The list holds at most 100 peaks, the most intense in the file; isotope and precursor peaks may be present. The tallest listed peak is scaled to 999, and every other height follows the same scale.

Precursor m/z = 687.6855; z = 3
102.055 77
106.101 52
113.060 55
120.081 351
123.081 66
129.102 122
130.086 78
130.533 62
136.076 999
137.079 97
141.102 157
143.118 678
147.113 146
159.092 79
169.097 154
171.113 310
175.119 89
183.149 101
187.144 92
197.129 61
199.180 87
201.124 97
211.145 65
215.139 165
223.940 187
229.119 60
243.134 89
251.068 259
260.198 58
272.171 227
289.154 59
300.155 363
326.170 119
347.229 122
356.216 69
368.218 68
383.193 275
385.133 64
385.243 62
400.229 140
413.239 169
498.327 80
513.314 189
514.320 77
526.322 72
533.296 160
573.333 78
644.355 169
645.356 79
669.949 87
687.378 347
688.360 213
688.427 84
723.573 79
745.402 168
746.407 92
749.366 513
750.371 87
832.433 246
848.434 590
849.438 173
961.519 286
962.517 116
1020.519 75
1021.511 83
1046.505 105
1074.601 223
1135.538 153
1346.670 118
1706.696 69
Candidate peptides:
* GIYPAVDPLDSTSTMLQPR | 0.99
PTMs: none | Intensity explained: 37% | Bond coverage: 10 of 18
Peak labels: 175.119 (y1), 272.171 (y2), 400.229 (y3), 513.314 (y4), 644.355 (y5), 745.402 (y6), 832.433 (y7), 1020.519 (y9), 1135.538 (y10), 171.113 (b2), 143.118 (a2), 326.170 (internal-DPL), 383.193 (internal-PAVD), 136.076 (imm. Y), 137.079 (imm. Y isotope), 514.320 (y4 isotope), 645.356 (y5 isotope), 746.407 (y6 isotope)

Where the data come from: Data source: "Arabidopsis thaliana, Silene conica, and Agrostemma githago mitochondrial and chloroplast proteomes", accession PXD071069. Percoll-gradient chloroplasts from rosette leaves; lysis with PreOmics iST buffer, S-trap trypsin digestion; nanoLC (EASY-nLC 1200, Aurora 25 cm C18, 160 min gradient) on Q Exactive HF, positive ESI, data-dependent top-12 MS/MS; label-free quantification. Sample conditions: organism: Arabidopsis thaliana; strain: Col-0; material: purified chloroplasts from rosette leaves; time: about 9 weeks after sowing; medium: potting mix, short day (10 h light); extract: PreOmics iST lysis, S-trap tryptic digest. Proteins were digested with trypsin. MS2 spectra: HCD, acquired on Q Exactive HF.